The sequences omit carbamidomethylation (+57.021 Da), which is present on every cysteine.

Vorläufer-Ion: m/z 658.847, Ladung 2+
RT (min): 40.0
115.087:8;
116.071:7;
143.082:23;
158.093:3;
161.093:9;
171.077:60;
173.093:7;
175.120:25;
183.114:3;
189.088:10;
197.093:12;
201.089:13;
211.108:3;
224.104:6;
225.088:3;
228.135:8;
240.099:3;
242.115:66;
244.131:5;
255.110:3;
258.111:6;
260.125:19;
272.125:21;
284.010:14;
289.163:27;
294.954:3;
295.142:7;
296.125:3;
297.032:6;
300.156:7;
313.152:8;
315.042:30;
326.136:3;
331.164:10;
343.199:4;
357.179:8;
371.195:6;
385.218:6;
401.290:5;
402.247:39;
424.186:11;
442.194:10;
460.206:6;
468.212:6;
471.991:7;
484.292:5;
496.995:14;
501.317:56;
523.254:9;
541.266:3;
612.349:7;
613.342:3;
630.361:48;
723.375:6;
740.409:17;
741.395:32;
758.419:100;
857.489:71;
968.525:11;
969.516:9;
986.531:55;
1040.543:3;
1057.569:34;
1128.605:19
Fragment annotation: internal AA-CO at 115.087, internal AA at 143.082, y1-NH3 at 158.093, a2 at 161.093, b2-H2O at 171.077, internal TA at 173.093, y1 at 175.120, b2 at 189.088, internal AE at 201.089, internal VQ at 228.135, b3-H2O at 242.115, internal TAA at 244.131, internal QQ[Deamidated] at 258.111, b3 at 260.125, internal AAE at 272.125, y2 at 289.163, internal AEV at 300.156, b4-H2O at 313.152, b4 at 331.164, internal EVQ at 357.179, internal AAEV at 371.195, y3-NH3 at 385.218, y3 at 402.247, b5-H2O at 442.194, b5 at 460.206, y4-NH3 at 484.292, y4 at 501.317, b6-H2O at 541.266, y5 at 630.361, y6-NH3 at 741.395, y6 at 758.419, y7 at 857.489, y8-H2O at 968.525, y8 at 986.531, y9-NH3 at 1040.543, y9 at 1057.569, y10 at 1128.605
Proposed sequence: STAAEVQQ[Deamidated]VLNR
Estimated confidence: very strong
Chemical formula: C54H93N17O21; Calculated monoisotopic mass: 1315.6732 Da; Share of listed intensity explained: 81%; Bonds covered: 10 of 11; Observed mass: 1315.679 Da

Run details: Taxonomy: Homo sapiens. Proteins were subjected to digestion with trypsin. The experiment used HCD for fragmentation.